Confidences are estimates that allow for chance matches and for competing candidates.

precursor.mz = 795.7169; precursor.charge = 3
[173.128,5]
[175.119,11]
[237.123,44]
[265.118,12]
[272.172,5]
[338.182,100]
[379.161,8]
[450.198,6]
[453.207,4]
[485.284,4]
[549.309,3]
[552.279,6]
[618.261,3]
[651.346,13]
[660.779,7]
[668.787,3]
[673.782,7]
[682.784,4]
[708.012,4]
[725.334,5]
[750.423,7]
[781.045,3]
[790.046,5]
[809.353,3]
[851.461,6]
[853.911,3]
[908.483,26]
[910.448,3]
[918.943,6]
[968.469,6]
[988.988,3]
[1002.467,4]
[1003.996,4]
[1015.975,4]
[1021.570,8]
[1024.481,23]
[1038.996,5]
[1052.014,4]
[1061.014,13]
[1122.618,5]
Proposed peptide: TYNAVDVEGLYTLGTVVVDYR plus a potassium ion in place of a proton (+37.956 Da), site not determined
How sure: probable, 90%
Ion assignments: y1 175.119, a2 237.123, b2 265.118, y2 338.182, b3 379.161, b4 450.198, y3 453.207, y4 552.279, y5 651.346, precursor-NH3 3+ 790.046, y7 851.461, y8 908.483, y16 2+ 918.943, y17 2+ 968.469, y18 2+ 1003.996, y9 1021.570, y19-H2O 2+ 1052.014, y19 2+ 1061.014, y10 1122.618

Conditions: Species listed for the study: Homo sapiens and Mus musculus. Peptides were produced with trypsin as the protease. The mass spectrometer used for acquisition was Q Exactive.